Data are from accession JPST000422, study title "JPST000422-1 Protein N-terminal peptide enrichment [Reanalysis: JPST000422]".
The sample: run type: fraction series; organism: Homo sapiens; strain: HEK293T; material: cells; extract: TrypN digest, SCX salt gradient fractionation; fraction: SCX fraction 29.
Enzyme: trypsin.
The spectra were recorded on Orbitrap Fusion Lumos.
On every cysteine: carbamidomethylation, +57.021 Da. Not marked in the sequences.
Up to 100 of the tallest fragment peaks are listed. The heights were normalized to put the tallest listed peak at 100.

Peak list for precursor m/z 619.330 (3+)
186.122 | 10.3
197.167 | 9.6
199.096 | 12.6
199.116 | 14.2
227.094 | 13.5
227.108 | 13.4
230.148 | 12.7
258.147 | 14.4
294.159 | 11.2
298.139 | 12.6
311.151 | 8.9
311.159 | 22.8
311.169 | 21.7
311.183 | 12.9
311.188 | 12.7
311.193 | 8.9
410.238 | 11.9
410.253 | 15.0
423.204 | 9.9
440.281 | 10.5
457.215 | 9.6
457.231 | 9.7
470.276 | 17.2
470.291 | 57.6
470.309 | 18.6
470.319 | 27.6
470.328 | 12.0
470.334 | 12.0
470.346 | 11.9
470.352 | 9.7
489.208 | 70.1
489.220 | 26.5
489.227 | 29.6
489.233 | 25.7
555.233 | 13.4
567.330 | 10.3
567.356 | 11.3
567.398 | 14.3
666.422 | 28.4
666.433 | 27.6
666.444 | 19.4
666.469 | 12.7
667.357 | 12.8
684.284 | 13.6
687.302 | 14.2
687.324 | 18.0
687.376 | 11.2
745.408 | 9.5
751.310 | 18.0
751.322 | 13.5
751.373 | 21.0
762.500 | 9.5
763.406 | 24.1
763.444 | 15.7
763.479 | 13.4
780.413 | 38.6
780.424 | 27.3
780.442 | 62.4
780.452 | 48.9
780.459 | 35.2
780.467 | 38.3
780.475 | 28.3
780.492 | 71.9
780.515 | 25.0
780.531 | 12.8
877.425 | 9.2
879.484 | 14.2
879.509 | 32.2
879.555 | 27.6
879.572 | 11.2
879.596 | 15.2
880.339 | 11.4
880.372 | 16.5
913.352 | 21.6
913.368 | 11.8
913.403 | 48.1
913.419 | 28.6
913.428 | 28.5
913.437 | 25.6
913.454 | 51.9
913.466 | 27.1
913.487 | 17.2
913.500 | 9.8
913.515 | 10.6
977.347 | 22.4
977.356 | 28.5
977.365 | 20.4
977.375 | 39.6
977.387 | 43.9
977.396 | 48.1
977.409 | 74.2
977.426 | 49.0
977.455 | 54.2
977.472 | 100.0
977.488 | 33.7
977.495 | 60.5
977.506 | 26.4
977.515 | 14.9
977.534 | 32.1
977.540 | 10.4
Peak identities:
294.159 y2 +M[Oxidation]K
423.204 y3 +E
751.322 y6 +AQE
880.372 y7 +E
977.426 y8 +P
489.220 y8^2
258.147 b2 +KE
470.291 b4 +VI
567.356 b5 +P
666.422 b6 +V
780.459 b7 +N
879.509 b8 +V
440.281 b8^2
913.428 y8-CH4SO
457.215 y8-CH4SO^2
763.444 b7-NH3
230.148 a2
Possible peptides:
  KEVIPVNVPEAQEEM[Oxidation]K 90%
Calculated mass: 1854.9397 Da
Matched intensity: 16%
Backbone bonds with an ion: 10 of 15